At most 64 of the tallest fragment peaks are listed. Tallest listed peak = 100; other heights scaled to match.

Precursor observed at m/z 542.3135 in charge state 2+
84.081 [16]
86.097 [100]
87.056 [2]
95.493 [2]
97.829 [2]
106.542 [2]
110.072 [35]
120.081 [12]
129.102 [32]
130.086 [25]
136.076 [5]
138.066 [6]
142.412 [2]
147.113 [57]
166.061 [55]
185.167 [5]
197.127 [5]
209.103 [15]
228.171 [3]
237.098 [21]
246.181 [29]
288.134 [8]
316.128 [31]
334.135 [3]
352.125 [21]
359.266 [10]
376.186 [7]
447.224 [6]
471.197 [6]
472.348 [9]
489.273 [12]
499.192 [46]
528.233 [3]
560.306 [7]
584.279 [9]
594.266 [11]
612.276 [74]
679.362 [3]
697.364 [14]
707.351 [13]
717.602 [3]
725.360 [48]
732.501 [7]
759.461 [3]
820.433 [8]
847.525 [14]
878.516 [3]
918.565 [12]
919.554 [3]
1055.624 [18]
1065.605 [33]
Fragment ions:
y1 147.113
y2 246.181
y3 359.266
y4 472.348
y6 732.501
y7 847.525
y8 918.565
b1 166.061
b2 237.098
b3 352.125
b4 499.192
b5 612.276
b6 725.360
y1-H2O 129.102
y1-NH3 130.086
y2-H2O 228.171
b5-H2O 594.266
b6-H2O 707.351
b7-H2O 820.433
a1 138.066
a2 209.103
a4 471.197
a5 584.279
a6 697.364
internal-DFL 376.186
internal-ADFL 447.224
internal-DFLI 489.273
imm(K-NH3) 84.081
imm(L/I) 86.097
imm(H) 110.072
imm(F) 120.081
Likeliest peptide: (fo)-HADFLILVK (good, 90%)
PTMs: formylation on the N-terminus
Elemental formula: C52H82N12O13
Monoisotopic mass: 1082.6124 Da
Precursor mass error: +0.0 ppm
Intensity explained: 83%
Bond coverage: 8 of 8
Measured neutral mass: 1082.612 Da

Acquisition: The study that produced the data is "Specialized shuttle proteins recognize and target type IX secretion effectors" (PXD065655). organism=Flavobacterium johnsoniae. Sample details: strain: CJ1827 (streptomycin-resistant derivative of ATCC 17061); material: cell lysate; medium: Casitone Yeast Extract (CYE); extract: anti-GFP co-immunoprecipitation after DSSO cross-linking. Digestion of the proteins employed trypsin. The measurements were made on Q Exactive Plus. Fragment m/z values are singly charged equivalents where a charge could be assigned, and as recorded otherwise.